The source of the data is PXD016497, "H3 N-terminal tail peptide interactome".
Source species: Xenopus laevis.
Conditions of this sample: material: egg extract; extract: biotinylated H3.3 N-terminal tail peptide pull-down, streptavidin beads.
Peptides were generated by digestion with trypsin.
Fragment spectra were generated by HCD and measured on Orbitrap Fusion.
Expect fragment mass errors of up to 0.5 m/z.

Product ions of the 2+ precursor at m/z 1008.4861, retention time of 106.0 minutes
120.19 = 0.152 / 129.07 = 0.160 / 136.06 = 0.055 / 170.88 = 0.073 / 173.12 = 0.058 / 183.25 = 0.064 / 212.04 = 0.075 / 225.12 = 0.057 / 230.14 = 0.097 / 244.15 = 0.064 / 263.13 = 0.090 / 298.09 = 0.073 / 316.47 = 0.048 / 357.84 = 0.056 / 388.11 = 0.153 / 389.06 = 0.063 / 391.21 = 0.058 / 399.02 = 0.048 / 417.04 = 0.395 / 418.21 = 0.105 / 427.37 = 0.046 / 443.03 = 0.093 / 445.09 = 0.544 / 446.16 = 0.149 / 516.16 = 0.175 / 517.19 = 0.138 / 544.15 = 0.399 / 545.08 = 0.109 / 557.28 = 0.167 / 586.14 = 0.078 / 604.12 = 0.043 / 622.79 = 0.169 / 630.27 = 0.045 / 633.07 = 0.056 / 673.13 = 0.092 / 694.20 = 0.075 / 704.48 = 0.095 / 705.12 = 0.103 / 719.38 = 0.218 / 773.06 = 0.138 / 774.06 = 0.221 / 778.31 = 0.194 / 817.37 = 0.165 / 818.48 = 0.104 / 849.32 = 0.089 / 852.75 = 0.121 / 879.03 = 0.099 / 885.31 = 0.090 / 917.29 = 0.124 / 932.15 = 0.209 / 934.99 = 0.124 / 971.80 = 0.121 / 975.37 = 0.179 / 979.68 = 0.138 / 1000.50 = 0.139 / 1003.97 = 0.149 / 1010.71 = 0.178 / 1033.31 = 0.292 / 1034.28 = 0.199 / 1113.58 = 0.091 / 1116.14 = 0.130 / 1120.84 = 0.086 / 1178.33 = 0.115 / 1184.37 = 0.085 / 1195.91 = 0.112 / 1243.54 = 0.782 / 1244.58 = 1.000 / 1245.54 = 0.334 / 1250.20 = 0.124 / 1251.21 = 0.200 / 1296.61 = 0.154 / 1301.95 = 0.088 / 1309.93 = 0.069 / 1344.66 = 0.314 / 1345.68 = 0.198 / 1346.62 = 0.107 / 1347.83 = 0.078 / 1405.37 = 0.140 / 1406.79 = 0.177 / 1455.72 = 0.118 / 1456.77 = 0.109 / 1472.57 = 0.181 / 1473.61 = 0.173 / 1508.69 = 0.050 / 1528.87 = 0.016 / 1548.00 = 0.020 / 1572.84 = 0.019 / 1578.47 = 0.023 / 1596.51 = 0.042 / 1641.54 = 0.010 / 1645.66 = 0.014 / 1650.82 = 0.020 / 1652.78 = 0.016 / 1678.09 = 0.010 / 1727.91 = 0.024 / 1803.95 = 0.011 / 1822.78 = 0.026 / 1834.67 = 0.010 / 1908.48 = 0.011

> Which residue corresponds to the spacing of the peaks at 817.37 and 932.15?
The residue mass of aspartate (D) is 115.03, which matches the gap of 114.78.

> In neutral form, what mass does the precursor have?
(m/z − 1.00728) × 2 = 2014.958 Da.

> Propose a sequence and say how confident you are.
(-17.03)-QADFVQTPITDIFGGHMR, probability 99%

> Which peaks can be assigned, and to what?
y11 (1243.54), b4 (445.09), b5 (544.15), a4 (417.04), y12 (1344.66), y9 (1033.31), y8 (932.15), y9 isotope (1034.28), y12 isotope (1345.68), y13 (1472.57), a5 (516.16), y13 isotope (1473.61), y5 (557.28), y7 (817.37), imm(F) (120.19), b4 isotope (446.16), b7 (773.06), y16 2+ (917.29), y13-NH3 (1455.72), y13-NH3 isotope (1456.77), b5 isotope (545.08), y7 isotope (818.48), y6 (704.48), y3 (443.03), y12 2+ (673.13), b3 (298.09)